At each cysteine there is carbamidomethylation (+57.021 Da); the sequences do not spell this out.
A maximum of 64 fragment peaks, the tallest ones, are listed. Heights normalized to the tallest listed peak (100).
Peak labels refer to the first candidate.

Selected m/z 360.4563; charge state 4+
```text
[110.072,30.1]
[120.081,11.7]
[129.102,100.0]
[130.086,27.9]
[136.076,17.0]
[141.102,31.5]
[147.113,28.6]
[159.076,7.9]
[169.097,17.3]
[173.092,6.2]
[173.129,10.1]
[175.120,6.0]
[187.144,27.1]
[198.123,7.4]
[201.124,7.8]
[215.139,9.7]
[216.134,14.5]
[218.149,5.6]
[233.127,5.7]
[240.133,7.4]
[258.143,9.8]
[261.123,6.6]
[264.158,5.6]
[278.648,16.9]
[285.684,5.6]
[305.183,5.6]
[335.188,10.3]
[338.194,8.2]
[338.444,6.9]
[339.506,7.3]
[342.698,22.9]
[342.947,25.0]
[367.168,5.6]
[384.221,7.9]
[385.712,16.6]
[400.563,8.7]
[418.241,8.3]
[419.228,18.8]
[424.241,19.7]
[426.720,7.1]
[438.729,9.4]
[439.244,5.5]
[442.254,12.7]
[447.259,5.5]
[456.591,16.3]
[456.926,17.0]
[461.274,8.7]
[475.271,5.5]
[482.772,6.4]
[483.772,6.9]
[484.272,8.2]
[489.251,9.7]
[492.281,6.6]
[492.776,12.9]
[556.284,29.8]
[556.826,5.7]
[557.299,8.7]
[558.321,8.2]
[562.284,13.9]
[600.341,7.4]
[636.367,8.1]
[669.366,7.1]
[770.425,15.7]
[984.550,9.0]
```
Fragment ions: 147.113 is y1, 218.149 is y2, 305.183 is y3, 419.228 is y4, 556.284 is y5, 278.648 is y5++, 669.366 is y6, 335.188 is y6++, 770.425 is y7, 385.712 is y7++, 442.254 is y8++, 984.550 is y9, 492.776 is y9++, 556.826 is y10++, 600.341 is y11++, 400.563 is y11+++, 424.241 is y12+++, 456.591 is y13+++, 342.698 is y13++++, 169.097 is b2, 240.133 is b3, 129.102 is y1-H2O, 130.086 is y1-NH3, 201.124 is y2-NH3, 483.772 is y9-H2O++, 141.102 is a2, 159.076 is int AS, 187.144 is int TL-CO, 198.123 is int SK-H2O, 215.139 is int TL, 216.134 is int SK, 384.221 is int PASK, 110.072 is imm. H, 342.947 is y13++++ M+1, 456.926 is y13+++ M+1, 484.272 is y9-H2O++ M+1
Possible peptides:
1) APASKTLTLHNSAK (firm)
Modified residues: none; Elemental formula: C62H107N19O20; Error: +1.5 ppm; Backbone bonds with an ion: 13 of 13; Neutral mass: 1437.796 Da

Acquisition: The sample: run type: standard. The method of fragmentation was HCD. Sample: chemically synthesised peptides.